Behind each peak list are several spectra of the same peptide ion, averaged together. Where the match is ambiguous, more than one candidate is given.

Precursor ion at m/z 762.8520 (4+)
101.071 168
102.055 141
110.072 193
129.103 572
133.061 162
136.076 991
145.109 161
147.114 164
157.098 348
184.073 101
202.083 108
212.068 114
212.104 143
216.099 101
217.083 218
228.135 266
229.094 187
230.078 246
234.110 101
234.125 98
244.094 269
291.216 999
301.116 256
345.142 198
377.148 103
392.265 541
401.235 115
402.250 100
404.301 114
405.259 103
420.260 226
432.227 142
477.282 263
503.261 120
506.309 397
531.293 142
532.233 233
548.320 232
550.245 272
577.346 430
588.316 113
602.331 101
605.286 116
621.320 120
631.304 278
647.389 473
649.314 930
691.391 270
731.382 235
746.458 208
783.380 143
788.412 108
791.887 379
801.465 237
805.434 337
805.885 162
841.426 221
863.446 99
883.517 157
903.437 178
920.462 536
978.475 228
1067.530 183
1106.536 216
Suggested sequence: (itraq4)-C(cam)GSTVITDQYVS(ph)GQDNSEHVVQEK(itraq4)
Assignment confidence: 55%
Could also be: (itraq4)-C(cam)GSTVITDQYVSGQDNS(ph)EHVVQEK(itraq4) (40%)
Too few site-determining ions to place the modification firmly.
Protein: DNA/RNA-binding protein ALBA1 (ALBA1, Q8IAX8); Species: Plasmodium falciparum
Peak annotations (first sequence): 101.071 (immonium Q) | 102.055 (immonium E) | 110.072 (immonium H) | 136.076 (immonium Y) | 145.109 (cleaved tag) | 184.073 (int. NS-18) | 202.083 (int. NS) | 216.099 (int. DQ-28) | 217.083 (int. TD) | 228.135 (int. VQ) | 230.078 (int. DN) | 244.094 (int. DQ) | 291.216 (y1) | 301.116 (int. GQD) | 345.142 (int. TDQ) | 402.250 (y2-18) | 420.260 (y2) | 531.293 (y3-17) | 532.233 (b4-18) | 548.320 (y3) | 550.245 (b4) | 621.320 (a5) | 631.304 (b5-18) | 647.389 (y4) | 649.314 (b5) | 746.458 (y5) | 791.887 (y13-98^2) | 841.426 (y14-98^2) | 863.446 (b7) | 883.517 (y6) | 978.475 (b8) | 1106.536 (b9)

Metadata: Material from Plasmodium falciparum was analysed. The method of fragmentation was HCD.